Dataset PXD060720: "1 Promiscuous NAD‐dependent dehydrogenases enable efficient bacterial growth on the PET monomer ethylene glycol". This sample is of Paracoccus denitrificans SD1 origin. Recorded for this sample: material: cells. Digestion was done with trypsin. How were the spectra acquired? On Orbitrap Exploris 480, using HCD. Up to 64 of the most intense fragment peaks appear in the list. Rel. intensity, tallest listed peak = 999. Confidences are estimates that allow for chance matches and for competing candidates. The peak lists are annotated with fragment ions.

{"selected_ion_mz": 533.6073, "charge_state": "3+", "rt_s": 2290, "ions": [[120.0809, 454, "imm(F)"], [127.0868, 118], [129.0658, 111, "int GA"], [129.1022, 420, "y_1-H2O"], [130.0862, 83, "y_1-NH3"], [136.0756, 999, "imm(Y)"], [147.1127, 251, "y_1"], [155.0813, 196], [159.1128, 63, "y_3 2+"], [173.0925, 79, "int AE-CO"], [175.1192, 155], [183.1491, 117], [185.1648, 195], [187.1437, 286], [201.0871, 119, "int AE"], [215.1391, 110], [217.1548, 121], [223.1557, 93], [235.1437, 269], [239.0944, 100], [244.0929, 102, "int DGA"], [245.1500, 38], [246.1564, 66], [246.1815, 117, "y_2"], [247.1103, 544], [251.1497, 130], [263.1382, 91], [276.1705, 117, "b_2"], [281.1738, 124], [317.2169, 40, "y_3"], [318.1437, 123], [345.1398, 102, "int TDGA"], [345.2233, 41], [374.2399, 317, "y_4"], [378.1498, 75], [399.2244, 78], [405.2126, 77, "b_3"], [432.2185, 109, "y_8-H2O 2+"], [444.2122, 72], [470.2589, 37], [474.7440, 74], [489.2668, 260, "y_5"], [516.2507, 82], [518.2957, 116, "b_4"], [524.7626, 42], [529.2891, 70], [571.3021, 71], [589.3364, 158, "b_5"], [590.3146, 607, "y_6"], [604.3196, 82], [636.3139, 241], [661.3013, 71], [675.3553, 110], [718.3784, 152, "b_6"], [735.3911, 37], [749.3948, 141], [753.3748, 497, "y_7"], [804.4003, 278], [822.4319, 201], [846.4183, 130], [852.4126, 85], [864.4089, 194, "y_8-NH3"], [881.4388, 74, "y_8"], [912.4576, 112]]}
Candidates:
- FKELAEQYTDGAVK | very high
Mods: none; Calculated mass: 1597.7988 Da; Precursor error: +0.8 ppm; Cleavages seen: 12 of 13; Protein's organism: Paracoccus denitrificans; Neutral mass: 1597.800 Da; Stretches of unproven order: F1-K2